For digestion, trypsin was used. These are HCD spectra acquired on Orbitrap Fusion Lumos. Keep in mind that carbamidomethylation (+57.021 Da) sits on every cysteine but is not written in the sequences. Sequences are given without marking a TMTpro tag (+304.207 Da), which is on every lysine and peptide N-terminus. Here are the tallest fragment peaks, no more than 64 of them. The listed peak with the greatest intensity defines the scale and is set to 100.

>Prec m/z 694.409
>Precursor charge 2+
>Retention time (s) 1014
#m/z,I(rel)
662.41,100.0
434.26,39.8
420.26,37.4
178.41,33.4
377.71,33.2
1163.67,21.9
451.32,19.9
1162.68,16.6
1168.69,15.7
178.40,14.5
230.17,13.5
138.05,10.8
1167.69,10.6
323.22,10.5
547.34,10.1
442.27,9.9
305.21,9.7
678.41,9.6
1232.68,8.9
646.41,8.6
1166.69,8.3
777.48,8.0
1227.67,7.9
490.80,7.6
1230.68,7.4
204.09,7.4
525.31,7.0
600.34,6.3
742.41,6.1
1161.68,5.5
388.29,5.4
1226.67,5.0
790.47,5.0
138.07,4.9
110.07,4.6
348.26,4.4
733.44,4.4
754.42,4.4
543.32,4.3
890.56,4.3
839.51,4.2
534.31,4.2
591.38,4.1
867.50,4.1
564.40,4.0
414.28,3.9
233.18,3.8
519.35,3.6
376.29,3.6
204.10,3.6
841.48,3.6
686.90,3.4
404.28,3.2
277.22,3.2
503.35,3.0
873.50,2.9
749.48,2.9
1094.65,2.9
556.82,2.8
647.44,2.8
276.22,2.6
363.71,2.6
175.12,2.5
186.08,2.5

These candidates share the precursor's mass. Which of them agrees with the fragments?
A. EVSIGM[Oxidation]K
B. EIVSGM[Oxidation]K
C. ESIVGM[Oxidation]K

EIVSGM[Oxidation]K, option B.

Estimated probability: 0.99
Fragment ions:
451.32 y1
742.41 y4
841.48 y5
434.26 b1
547.34 b2
646.41 b3
733.44 b4
790.47 b5
591.38 y3-CH4SO
678.41 y4-CH4SO
777.48 y5-CH4SO
890.56 y6-CH4SO
873.50 b6-CH4SO
519.35 a2
662.41 parent-CH4SO++
305.21 intact tag